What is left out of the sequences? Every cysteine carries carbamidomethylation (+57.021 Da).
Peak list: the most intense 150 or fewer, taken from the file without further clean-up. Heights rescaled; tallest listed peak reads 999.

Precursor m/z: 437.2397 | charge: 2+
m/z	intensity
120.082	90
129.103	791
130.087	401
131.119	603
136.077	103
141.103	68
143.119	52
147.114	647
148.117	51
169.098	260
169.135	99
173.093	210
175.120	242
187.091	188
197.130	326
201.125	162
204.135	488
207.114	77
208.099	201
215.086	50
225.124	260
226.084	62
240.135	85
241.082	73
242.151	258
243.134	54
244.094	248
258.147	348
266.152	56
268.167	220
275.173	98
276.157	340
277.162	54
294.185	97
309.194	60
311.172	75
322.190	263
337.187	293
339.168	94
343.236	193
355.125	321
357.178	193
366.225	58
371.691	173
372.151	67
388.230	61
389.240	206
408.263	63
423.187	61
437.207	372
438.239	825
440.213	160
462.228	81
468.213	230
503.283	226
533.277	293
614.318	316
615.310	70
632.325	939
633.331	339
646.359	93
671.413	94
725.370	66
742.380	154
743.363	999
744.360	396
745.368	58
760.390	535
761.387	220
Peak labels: y1 147.114; y2 276.157; y3 389.240; y4 503.283; y5 632.325; y6 760.390; b2 242.151; y1-H2O 129.103; y1-NH3 130.087; y2-H2O 258.147; y5-H2O 614.318; y5-NH3 615.310; y6-H2O 742.380; y6-NH3 743.363; y6-H2O^2 371.691; b2-NH3 225.124; b4-NH3 468.213; internal-EN-H2O 226.084; internal-LE 243.134; internal-EN 244.094; internal-ENL-H2O 339.168; internal-ENL 357.178; internal-QEN 372.151; y1 M+1 148.117; y2 M+1 277.162; y5 M+1 633.331; y6-NH3 M+1 744.360; y6-NH3 M+2 745.368; y6 M+1 761.387
Best hit: LQENLEK
Assignment confidence: almost certain
Other contenders: nothing close
Modifications: none
Theoretical neutral mass: 872.4603 Da
Precursor mass error: +5.1 ppm
Bond coverage: 6 of 6
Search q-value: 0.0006
Source protein: Nicotinamidase 3 (NIC3, Q9FMX8)
Protein positions: 119-125
Neutral mass: 872.465 Da

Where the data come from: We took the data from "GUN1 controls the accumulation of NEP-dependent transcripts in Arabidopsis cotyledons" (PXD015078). Organism(s): Arabidopsis thaliana. Experimental condition: strain: Col-0; genotype: wild type; material: seedlings (cotyledons); treatment: lincomycin; time: 6 days after sowing; extract: soluble protein fraction. The proteins had been digested by trypsin. Recorded on Q Exactive.